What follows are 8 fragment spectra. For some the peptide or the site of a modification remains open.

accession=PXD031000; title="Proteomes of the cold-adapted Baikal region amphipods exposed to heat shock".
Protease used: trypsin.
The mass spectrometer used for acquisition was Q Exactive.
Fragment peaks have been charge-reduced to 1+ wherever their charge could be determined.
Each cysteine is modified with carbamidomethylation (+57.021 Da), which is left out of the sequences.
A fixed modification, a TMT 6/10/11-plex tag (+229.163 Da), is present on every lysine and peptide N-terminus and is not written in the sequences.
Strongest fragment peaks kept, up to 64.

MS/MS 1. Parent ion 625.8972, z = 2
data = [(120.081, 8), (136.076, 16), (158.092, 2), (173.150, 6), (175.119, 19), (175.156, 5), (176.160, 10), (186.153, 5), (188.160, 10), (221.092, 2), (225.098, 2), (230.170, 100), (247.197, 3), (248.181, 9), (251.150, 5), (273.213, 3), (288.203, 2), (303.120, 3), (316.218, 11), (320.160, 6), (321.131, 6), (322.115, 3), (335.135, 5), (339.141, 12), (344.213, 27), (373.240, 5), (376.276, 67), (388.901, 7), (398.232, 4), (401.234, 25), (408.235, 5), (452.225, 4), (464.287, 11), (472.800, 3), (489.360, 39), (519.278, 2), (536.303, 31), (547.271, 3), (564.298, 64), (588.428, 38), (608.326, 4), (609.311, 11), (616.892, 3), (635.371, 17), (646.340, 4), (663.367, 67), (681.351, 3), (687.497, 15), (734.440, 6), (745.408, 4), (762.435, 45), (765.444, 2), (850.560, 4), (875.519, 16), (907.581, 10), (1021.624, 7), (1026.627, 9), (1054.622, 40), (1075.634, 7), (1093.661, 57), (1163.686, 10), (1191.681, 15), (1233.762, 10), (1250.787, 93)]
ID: NGYVVIK
Conf.: almost certain
Competing matches: none in contention
Monoisotopic mass: 1249.7800 Da
Backbone bonds with an ion: 6 of 6
Residues whose order the peaks leave open: none
Assignments: 376.276: y(1), 489.360: y(2), 588.428: y(3), 687.497: y(4), 850.560: y(5), 907.581: y(6), 344.213: b(1), 401.234: b(2), 564.298: b(3), 663.367: b(4), 762.435: b(5), 875.519: b(6), 547.271: b(3)-NH3, 646.340: b(4)-NH3, 745.408: b(5)-NH3, 316.218: a(1), 373.240: a(2), 536.303: a(3), 635.371: a(4), 734.440: a(5), 616.892: p-H2O++, 1250.787: p, 221.092: GY internal, 320.160: GYV internal, 136.076: imm Y, 230.170: tag ion

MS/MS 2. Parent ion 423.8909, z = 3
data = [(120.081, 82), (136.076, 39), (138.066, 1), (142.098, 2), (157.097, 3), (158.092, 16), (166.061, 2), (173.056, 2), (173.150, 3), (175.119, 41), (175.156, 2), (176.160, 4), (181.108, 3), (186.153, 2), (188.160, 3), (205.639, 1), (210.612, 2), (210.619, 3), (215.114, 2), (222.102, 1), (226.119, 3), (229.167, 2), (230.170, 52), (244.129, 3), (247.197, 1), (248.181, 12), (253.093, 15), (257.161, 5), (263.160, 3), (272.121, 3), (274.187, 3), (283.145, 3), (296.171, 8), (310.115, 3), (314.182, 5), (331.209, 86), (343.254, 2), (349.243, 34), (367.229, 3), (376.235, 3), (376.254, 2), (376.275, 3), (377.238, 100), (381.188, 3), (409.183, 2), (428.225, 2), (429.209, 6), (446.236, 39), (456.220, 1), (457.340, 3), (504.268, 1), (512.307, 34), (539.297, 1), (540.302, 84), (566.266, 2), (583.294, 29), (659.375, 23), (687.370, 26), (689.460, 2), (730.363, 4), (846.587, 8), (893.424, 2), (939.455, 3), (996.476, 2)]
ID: FYFHDGVR
Conf.: almost certain
Competing matches: none in contention
Monoisotopic mass: 1268.6505 Da
Backbone bonds with an ion: 7 of 7
Residues whose order the peaks leave open: none
Assignments: 175.119: y(1), 274.187: y(2), 331.209: y(3), 446.236: y(4), 583.294: y(5), 730.363: y(6), 893.424: y(7), 377.238: b(1), 540.302: b(2), 687.370: b(3), 939.455: b(5), 996.476: b(6), 158.092: y(1)-NH3, 257.161: y(2)-NH3, 314.182: y(3)-NH3, 428.225: y(4)-H2O, 429.209: y(4)-NH3, 566.266: y(5)-NH3, 283.145: y(5)-H2O++, 349.243: a(1), 512.307: a(2), 659.375: a(3), 157.097: GV internal, 173.056: DG internal, 253.093: HD internal, 310.115: HDG internal, 409.183: HDGV internal, 120.081: imm F, 136.076: imm Y, 230.170: tag ion

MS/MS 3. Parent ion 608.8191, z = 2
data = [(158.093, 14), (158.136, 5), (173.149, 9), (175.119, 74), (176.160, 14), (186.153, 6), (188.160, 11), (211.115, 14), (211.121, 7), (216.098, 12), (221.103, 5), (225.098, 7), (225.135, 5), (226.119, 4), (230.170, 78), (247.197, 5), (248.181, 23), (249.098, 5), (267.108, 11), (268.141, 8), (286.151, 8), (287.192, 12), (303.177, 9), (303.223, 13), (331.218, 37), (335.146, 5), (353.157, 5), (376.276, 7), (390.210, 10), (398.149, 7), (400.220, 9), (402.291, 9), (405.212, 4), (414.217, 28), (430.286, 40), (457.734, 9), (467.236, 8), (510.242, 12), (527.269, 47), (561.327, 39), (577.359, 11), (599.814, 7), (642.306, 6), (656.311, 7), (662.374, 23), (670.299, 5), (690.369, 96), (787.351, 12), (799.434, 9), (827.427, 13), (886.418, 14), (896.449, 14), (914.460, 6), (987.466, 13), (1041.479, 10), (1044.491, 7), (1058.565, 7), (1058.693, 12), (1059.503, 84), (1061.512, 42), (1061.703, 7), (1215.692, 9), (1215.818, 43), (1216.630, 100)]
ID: TVMEHSQR
Conf.: almost certain
Competing matches: none in contention
Monoisotopic mass: 1215.6233 Da
Backbone bonds with an ion: 7 of 7
Residues whose order the peaks leave open: none
Assignments: 175.119: y(1), 303.177: y(2), 390.210: y(3), 527.269: y(4), 656.311: y(5), 787.351: y(6), 886.418: y(7), 331.218: b(1), 430.286: b(2), 561.327: b(3), 690.369: b(4), 827.427: b(5), 414.217: b(5)++, 914.460: b(6), 457.734: b(6)++, 158.093: y(1)-NH3, 286.151: y(2)-NH3, 510.242: y(4)-NH3, 405.212: b(5)-H2O++, 896.449: b(6)-H2O, 303.223: a(1), 402.291: a(2), 662.374: a(4), 799.434: a(5), 599.814: p-H2O++, 1216.630: p, 216.098: SQ internal, 225.098: HS internal, 249.098: EH-H2O internal, 267.108: EH internal, 335.146: HSQ-H2O internal, 353.157: HSQ internal, 398.149: MEH internal, 230.170: tag ion

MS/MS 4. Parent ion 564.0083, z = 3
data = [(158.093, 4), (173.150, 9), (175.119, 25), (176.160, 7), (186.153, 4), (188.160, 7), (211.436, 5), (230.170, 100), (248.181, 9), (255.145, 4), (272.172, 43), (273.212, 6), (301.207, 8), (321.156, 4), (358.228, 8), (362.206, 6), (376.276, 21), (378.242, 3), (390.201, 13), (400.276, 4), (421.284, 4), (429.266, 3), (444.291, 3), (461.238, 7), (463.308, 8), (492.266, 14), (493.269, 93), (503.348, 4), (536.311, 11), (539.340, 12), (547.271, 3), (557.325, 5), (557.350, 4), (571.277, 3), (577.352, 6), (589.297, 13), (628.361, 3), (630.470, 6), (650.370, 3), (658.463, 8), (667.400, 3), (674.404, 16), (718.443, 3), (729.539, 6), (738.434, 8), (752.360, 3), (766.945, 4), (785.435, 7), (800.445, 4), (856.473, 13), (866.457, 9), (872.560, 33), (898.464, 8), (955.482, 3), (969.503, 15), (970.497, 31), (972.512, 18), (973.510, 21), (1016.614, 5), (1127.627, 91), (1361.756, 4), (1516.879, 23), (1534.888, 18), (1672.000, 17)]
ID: no reliable match

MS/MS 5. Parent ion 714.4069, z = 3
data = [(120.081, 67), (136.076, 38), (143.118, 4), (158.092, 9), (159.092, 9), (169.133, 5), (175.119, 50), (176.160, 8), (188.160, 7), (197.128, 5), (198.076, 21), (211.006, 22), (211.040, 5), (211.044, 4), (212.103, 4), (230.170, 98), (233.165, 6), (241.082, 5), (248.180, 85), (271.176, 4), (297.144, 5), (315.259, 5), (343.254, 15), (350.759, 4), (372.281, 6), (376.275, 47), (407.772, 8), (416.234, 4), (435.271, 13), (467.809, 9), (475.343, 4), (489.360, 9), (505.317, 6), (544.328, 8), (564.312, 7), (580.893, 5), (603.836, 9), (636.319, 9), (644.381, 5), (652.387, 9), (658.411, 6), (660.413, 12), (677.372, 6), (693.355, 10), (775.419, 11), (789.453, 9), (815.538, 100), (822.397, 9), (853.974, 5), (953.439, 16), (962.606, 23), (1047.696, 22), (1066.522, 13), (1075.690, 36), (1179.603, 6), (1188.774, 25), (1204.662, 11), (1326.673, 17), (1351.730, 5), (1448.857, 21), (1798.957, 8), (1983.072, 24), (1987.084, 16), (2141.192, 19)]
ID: IKDFLLMEEEFIR
Conf.: almost certain
Competing matches: none in contention
Monoisotopic mass: 2140.2008 Da
Backbone bonds with an ion: 11 of 12
Residues whose order the peaks leave open: F11-I12
Assignments: 175.119: y(1), 435.271: y(3), 564.312: y(4), 693.355: y(5), 822.397: y(6), 953.439: y(7), 1066.522: y(8), 1179.603: y(9), 1326.673: y(10), 1798.957: y(12), 343.254: b(1), 350.759: b(2)++, 815.538: b(3), 962.606: b(4), 1075.690: b(5), 1188.774: b(6), 660.413: b(7)++, 1448.857: b(8), 789.453: b(9)++, 853.974: b(10)++, 158.092: y(1)-NH3, 271.176: y(2)-NH3, 315.259: a(1), 1047.696: a(5), 2141.192: p, 120.081: imm F, 230.170: tag ion

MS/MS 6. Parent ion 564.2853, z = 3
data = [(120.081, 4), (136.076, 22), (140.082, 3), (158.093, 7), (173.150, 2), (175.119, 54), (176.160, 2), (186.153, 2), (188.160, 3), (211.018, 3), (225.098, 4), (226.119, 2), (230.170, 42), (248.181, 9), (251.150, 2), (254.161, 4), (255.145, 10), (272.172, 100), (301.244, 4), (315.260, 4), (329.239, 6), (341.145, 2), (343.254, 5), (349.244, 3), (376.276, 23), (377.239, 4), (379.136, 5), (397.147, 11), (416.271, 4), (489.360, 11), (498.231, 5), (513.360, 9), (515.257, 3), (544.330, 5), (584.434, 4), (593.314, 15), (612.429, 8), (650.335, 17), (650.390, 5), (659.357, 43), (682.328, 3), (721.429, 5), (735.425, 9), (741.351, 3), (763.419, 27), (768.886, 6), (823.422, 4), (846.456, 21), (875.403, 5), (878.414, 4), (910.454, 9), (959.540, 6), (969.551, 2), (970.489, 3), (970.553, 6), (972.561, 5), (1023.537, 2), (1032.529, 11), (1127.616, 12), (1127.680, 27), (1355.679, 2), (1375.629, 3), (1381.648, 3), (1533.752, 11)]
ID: FTDGLM[Oxidation]IHSGDPR
Conf.: highly likely
Competing matches: none in contention
Monoisotopic mass: 1689.8347 Da
Backbone bonds with an ion: 8 of 12
Residues whose order the peaks leave open: T2-D3, H8-D11
Assignments: 175.119: y(1), 272.172: y(2), 377.239: b(1), 593.314: b(3), 650.335: b(4), 763.419: b(5), 910.454: b(6), 1023.537: b(7), 158.093: y(1)-NH3, 254.161: y(2)-H2O, 255.145: y(2)-NH3, 846.456: b(6)-CH4SO, 959.540: b(7)-CH4SO, 1355.679: b(11)-CH4SO, 349.244: a(1), 735.425: a(5), 397.147: HSGD internal, 120.081: imm F, 230.170: tag ion

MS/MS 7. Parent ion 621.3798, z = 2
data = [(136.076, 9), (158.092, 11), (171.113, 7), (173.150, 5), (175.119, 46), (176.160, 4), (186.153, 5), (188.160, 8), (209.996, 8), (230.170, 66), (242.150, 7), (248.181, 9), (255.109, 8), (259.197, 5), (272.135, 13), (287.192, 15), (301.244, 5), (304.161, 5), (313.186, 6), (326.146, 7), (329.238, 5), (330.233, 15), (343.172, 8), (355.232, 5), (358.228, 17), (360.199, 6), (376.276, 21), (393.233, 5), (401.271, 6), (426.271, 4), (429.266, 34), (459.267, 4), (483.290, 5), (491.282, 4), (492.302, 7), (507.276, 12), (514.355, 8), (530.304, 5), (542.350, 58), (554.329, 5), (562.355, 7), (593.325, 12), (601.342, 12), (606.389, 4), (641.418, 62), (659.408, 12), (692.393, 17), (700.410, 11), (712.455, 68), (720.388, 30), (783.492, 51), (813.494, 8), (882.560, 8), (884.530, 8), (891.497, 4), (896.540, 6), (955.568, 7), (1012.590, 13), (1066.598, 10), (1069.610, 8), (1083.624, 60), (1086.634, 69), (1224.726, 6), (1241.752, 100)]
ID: GAALVAAVANR
Conf.: almost certain
Competing matches: none in contention
Monoisotopic mass: 1240.7455 Da
Backbone bonds with an ion: 9 of 10
Residues whose order the peaks leave open: A9-N10
Assignments: 175.119: y(1), 360.199: y(3), 459.267: y(4), 530.304: y(5), 601.342: y(6), 700.410: y(7), 813.494: y(8), 884.530: y(9), 955.568: y(10), 287.192: b(1), 358.228: b(2), 429.266: b(3), 542.350: b(4), 641.418: b(5), 712.455: b(6), 783.492: b(7), 882.560: b(8), 158.092: y(1)-NH3, 272.135: y(2)-NH3, 343.172: y(3)-NH3, 259.197: a(1), 330.233: a(2), 401.271: a(3), 514.355: a(4), 1241.752: p, 171.113: VA internal, 242.150: VAA internal, 313.186: AAVA internal, 355.232: AALV internal, 230.170: tag ion

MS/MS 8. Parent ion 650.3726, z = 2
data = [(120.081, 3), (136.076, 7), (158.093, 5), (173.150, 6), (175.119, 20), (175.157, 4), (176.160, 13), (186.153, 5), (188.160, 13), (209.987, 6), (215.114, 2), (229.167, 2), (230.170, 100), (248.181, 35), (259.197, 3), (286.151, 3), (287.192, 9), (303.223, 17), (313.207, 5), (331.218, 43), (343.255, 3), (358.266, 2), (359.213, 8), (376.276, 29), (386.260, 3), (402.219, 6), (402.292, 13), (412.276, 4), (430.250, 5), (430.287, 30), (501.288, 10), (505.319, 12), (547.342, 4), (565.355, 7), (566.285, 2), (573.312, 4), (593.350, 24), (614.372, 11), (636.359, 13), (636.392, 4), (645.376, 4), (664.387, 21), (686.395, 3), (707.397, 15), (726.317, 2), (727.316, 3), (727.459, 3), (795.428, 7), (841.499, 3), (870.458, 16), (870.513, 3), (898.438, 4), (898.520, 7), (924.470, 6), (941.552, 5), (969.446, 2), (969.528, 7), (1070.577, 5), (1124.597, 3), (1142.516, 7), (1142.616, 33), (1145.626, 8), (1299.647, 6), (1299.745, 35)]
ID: TVYAMEK
Conf.: highly likely
Competing matches: none in contention
Monoisotopic mass: 1298.7310 Da
Backbone bonds with an ion: 6 of 6
Residues whose order the peaks leave open: none
Assignments: 376.276: y(1), 505.319: y(2), 636.359: y(3), 707.397: y(4), 870.458: y(5), 969.528: y(6), 331.218: b(1), 430.287: b(2), 593.350: b(3), 664.387: b(4), 795.428: b(5), 924.470: b(6), 358.266: y(1)-H2O, 412.276: b(2)-H2O, 303.223: a(1), 402.292: a(2), 565.355: a(3), 636.392: a(4), 1299.745: p, 136.076: imm Y, 230.170: tag ion